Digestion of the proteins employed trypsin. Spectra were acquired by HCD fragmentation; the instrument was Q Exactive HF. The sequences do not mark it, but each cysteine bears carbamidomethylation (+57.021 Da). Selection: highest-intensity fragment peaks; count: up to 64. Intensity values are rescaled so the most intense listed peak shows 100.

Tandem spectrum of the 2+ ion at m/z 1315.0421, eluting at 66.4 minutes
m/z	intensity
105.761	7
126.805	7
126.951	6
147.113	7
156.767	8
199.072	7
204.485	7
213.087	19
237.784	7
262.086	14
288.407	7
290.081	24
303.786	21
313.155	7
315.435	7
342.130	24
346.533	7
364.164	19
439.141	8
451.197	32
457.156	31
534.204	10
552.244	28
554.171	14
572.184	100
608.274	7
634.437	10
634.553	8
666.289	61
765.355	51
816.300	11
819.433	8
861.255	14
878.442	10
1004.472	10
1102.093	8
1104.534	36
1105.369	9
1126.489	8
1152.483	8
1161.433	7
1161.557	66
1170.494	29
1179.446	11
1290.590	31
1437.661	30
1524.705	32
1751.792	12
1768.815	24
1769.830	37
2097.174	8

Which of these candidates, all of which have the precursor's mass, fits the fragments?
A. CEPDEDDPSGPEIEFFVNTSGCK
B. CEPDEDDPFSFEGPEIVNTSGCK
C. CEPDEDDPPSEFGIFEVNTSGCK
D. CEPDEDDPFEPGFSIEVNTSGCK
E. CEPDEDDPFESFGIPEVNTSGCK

B

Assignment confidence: 99%
Explained peaks: 147.11 y1; 364.16 y3; 451.20 y4; 552.24 y5; 666.29 y6; 765.36 y7; 878.44 y8; 1104.53 y10; 1161.56 y11; 1290.59 y12; 1437.66 y13; 1524.71 y14; 1768.82 y16; 1170.49 y21(2+); 290.08 b2; 861.26 b7; 1105.37 b9; 1751.79 y16-17; 262.09 a2; 213.09 internal PD; 342.13 internal EPD; 457.16 internal PDED; 572.18 internal PDEDD; 608.27 internal PFSFE; 1769.83 y16 iso1